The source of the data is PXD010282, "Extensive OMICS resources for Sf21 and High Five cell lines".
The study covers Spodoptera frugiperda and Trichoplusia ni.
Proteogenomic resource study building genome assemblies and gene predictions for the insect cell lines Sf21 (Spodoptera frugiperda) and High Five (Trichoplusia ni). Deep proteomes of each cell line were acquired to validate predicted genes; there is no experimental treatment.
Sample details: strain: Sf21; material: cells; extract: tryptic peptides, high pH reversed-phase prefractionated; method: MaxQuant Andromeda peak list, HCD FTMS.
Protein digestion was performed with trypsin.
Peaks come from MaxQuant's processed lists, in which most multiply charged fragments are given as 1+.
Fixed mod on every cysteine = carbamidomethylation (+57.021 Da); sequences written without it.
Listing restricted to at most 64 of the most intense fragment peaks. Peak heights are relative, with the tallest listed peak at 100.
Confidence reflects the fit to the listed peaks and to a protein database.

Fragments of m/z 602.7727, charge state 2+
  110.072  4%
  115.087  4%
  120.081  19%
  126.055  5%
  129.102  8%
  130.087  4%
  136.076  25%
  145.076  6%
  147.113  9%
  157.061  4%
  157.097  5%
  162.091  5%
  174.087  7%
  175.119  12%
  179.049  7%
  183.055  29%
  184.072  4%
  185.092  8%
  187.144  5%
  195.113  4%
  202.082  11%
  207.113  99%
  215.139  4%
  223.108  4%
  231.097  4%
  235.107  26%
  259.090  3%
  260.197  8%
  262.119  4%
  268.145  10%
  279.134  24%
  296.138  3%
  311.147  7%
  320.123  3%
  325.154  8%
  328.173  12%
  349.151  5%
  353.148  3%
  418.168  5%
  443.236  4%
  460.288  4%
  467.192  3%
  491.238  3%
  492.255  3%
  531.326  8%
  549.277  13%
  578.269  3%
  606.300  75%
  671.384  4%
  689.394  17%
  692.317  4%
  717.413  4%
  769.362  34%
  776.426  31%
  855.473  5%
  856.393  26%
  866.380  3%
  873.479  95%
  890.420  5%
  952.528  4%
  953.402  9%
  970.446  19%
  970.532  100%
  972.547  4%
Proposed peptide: SFNSYGGGRPY
P(correct): 0.99
Molecular formula: C54H73N15O17
Monoisotopic mass: 1203.5309 Da
Explained intensity: 47%
Bond coverage: 7 of 10
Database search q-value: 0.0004
Observed mass: 1203.531 Da
Residues the ladder does not order: S1-F2, G8-R9, P10-Y11
Peak identities: 120.081 imm(F) | 136.076 imm(Y) | 174.087 internal NS-CO | 184.072 internal NS-H2O | 202.082 internal NS | 207.113 a2 | 235.107 b2 | 262.119 internal FN | 279.134 y2 | 328.173 internal GGGR | 349.151 b3 | 418.168 b4-H2O | 492.255 y4 | 549.277 y5 | 606.300 y6 | 769.362 y7 | 856.393 y8 | 953.402 y9-NH3 | 970.446 y9